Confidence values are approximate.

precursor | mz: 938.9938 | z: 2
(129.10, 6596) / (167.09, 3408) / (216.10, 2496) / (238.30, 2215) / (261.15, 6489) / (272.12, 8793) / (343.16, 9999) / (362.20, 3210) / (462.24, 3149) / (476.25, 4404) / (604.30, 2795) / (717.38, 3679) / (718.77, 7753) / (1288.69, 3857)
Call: GDVAFVKDQTVLQNTGGK (confidence 90%)
PTMs: none
Elemental formula: C81H133N23O28
Explained intensity: 76%
Backbone bonds with an ion: 8 of 17
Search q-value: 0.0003
Precursor neutral mass: 1875.973 Da
Matched peaks: y(1)-H2O = 129.10; internal NT = 216.10; y(3) = 261.15; b(3) = 272.12; b(4) = 343.16; y(4) = 362.20; y(5) = 476.25; y(6) = 604.30; b(7) = 717.38; y(12) = 1288.69

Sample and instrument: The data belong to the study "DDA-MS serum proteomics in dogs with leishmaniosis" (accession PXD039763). The sample was taken from Canis lupus familiaris. Recorded for this sample: material: serum; extract: SCX elution 100 mM NH4HCO3. Protein digestion was performed with trypsin. These spectra were measured on Q Exactive.